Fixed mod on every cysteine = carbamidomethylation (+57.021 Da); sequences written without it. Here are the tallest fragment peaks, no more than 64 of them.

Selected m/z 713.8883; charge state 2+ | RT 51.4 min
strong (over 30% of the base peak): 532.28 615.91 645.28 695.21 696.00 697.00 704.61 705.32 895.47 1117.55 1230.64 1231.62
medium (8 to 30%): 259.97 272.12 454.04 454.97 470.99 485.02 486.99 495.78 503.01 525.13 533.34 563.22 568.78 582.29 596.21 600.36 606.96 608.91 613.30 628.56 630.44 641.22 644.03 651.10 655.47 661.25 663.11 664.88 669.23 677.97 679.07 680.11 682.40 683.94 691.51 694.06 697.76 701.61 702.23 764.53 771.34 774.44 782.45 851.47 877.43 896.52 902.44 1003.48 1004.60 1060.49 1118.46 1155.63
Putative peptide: PVLGGTQELPYPR [0.99]
Elemental formula: C65H103N17O19
Monoisotopic mass: 1425.7616 Da
Intensity explained: 42%
Bond coverage: 9 of 12
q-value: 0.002
Residues whose order the peaks leave open: P1-V2, P10-Y11, P12-R13
Peak annotations:
y2	272.12
y4	532.28
y4 13C	533.34
y11++	615.91
y5	645.28
parent-H2O++	704.61
y6	774.44
b8	782.45
b9-H2O	877.43
b9	895.47
b9 13C	896.52
y7	902.44
y8	1003.48
y9	1060.49
y10	1117.55
y10 13C	1118.46
b11	1155.63
y11	1230.64
y11 13C	1231.62

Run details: Enzyme used for proteolysis: trypsin. Dissociation method: CID. Fragment tolerance: 0.5 m/z.